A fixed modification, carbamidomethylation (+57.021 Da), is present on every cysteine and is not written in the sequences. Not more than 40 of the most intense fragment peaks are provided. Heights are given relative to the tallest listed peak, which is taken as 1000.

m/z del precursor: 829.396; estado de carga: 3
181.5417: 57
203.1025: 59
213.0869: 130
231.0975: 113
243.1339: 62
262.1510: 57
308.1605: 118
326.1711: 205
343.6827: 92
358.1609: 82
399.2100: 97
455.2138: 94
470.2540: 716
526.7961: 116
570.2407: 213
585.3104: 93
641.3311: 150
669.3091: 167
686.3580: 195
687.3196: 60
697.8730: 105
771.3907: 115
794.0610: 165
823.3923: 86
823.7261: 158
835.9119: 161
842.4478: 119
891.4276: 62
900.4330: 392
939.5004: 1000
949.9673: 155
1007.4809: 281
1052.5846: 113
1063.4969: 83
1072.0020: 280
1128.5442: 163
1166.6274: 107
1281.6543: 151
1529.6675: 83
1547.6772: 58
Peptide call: ETIEDVEEM[Oxidation]LN[Deamidated]NLPGVTSVHSR [probable, 90%] / ETIEDVEEM[Oxidation]LNN[Deamidated]LPGVTSVHSR [outside chance, 10%]
Modified residues: oxidation on M9 and deamidation on N11
Elemental formula: C103H168N28O41S
Protein match: 26S proteasome non-ATPase regulatory subunit 13 (PSMD13, Q9UNM6)
Protein positions: 133-154
Organism: Homo sapiens
Measured neutral mass: 2485.166 Da
Order not shown by the fragments: E1-T2, G15-V16, S18-V19, S21-R22
Labelled peaks for the leading candidate: 262.15 = y2, 399.21 = y3, 585.31 = y5, 686.36 = y6, 343.68 = y6++, 842.45 = y8, 939.50 = y9, 470.25 = y9++, 1052.58 = y10, 526.80 = y10++, 1166.63 = y11, 1281.65 = y12, 641.33 = y12++, 697.87 = y13++, 771.39 = y14++, 835.91 = y15++, 900.43 = y16++, 949.97 = y17++, 1007.48 = y18++, 1072.00 = y19++, 1128.54 = y20++, 231.10 = b2, 687.32 = b6, 1547.68 = b13, 891.43 = y16-H2O++, 1063.50 = y19-NH3++, 213.09 = b2-H2O, 326.17 = b3-H2O, 455.21 = b4-H2O, 570.24 = b5-H2O, 669.31 = b6-H2O, 1529.67 = b13-H2O, 203.10 = a2, 823.39 = precursor-H2O+++, 823.73 = precursor-NH3+++, 243.13 = int. IE, 358.16 = int. IED

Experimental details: The analysed material came from Homo sapiens. In situ photo-crosslinking (SDA, UV) of HCT116 cells with a tagged proteasome subunit, followed by pull-down and crosslinking mass spectrometry to map proteasome interactions. These runs are size-exclusion fractions of enriched crosslinked peptides from the 26S proteasome, measured with a BoxCar method. Recorded for this sample: treatment: in situ SDA crosslinking with UV; fraction: SEC fraction 6. Peptides were generated by digestion with trypsin. Acquired on Orbitrap Eclipse.